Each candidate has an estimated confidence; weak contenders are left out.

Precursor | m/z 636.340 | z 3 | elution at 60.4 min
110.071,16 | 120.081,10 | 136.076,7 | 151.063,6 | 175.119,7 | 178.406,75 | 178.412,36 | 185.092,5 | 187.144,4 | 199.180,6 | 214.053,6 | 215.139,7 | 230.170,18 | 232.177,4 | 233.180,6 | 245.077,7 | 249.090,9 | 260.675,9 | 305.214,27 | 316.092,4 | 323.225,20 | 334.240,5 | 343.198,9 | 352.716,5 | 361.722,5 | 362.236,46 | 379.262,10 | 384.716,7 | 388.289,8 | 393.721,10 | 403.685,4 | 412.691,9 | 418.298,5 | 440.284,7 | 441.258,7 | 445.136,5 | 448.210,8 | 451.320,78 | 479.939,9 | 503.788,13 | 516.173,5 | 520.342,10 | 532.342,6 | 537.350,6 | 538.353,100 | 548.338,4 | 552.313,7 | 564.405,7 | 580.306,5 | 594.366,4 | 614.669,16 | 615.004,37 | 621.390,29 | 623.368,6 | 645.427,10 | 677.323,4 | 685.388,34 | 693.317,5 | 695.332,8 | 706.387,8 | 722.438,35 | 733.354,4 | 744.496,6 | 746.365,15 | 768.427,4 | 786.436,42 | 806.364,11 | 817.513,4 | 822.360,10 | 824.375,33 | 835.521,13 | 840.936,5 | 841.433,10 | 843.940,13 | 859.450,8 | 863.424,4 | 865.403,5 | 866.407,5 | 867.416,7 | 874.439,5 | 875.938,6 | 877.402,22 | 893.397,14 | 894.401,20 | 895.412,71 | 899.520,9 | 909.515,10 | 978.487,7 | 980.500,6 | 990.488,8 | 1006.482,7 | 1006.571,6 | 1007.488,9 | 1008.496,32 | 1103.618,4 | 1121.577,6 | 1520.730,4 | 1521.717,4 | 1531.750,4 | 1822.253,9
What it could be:
* (+304.21)-GW(+31.99)DEALLTM(+15.99)SK(+304.21) | 90%
PTMs: a TMTpro tag on the N-terminus, dioxidation on W2, oxidation on M9 and a TMTpro tag on K11
Calculated mass: 1906.0003 Da
Explained intensity: 54%
Bonds covered: 10 of 10
Protein's organism: Homo sapiens
Neutral mass: 1905.998 Da
Order not shown by the fragments: none
Peak annotations: [(187.144, "LT-CO internal"), (215.139, "LT internal"), (245.077, "DE internal"), (249.090, "TM(+15.99) internal"), (260.675, "y2-H2O 2+"), (305.214, "cleaved tag"), (334.240, "a1"), (343.198, "y3 2+"), (361.722, "y4-CH4SO 2+"), (362.236, "b1"), (384.716, "y4-H2O 2+"), (393.721, "y4 2+"), (441.258, "y5-H2O 2+"), (451.320, "y1"), (520.342, "y2-H2O"), (538.353, "y2"), (552.313, "a2"), (580.306, "b2"), (621.390, "y3-CH4SO"), (677.323, "b3-H2O"), (685.388, "y3"), (695.332, "b3"), (722.438, "y4-CH4SO"), (768.427, "y4-H2O"), (786.436, "y4"), (806.364, "b4-H2O"), (824.375, "b4"), (835.521, "y5-CH4SO"), (867.416, "a5"), (877.402, "b5-H2O"), (895.412, "b5"), (899.520, "y5"), (980.500, "a6"), (990.488, "b6-H2O"), (1008.496, "b6"), (1121.577, "b7")]

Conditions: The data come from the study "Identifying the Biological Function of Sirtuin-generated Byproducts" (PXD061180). The sample originates from Homo sapiens. The sample: strain: HCT116; material: cell lysate; extract: soluble fraction after 48-58 °C heat gradient; multiplexed treatments: water control, O-acetyl-ADP-ribose, ADP-ribose, nicotinamide, NAD, AMP (1 mM each). Proteins were subjected to digestion with trypsin. The instrument was Orbitrap Fusion Lumos, and the fragmentation method was HCD.